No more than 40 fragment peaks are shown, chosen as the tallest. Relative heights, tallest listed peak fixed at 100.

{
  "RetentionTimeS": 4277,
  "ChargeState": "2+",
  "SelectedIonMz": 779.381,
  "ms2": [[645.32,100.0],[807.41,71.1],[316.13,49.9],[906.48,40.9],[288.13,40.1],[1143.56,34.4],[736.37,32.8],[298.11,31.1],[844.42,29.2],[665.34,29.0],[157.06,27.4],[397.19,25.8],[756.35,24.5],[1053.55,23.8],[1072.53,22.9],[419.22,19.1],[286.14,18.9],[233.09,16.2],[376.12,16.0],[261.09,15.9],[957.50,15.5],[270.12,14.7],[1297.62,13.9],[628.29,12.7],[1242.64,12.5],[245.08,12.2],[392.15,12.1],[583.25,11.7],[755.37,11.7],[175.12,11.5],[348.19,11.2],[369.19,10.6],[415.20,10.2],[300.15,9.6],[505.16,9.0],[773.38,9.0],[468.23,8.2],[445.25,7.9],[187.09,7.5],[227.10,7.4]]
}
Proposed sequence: EWVADLAQPEASNK
P(correct): 99%
PTMs: none; Formula: C68H104N18O24; Theoretical neutral mass: 1556.7471 Da; Intensity explained: 60%; Neutral mass: 1556.747 Da
Fragment annotation:
- 348.19: y3+
- 419.22: y4+
- 645.32: y6+
- 773.38: y7+
- 844.42: y8+
- 957.50: y9+
- 1072.53: y10+
- 1143.56: y11+
- 1242.64: y12+
- 316.13: b2+
- 415.20: b3+
- 1297.62: b12+
- 628.29: y6-NH3+
- 755.37: y7-H2O+
- 756.35: y7-NH3+
- 298.11: b2-H2O+
- 397.19: b3-H2O+
- 468.23: b4-H2O+
- 583.25: b5-H2O+
- 288.13: a2+
- 227.10: int PE
- 286.14: int VAD
- 300.15: int ADL
Likely also present: MEDEFVAAGYGVNR, 2+, precursor 779.35. Ions: y1+ 175.12, b2+ 261.09, b3+ 376.12, y4+ 445.25, b4+ 505.16, y6+ 665.34, y7+ 736.37, y8+ 807.41, y9+ 906.48, y10+ 1053.55

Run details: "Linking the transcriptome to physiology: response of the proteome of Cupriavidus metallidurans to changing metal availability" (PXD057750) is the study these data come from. The material is from Cupriavidus metallidurans CH34. Sample details: medium: Tris-buffered mineral salt medium with sodium gluconate. Peptides were produced with trypsin as the protease. Measured on Orbitrap Exploris 480 (HCD).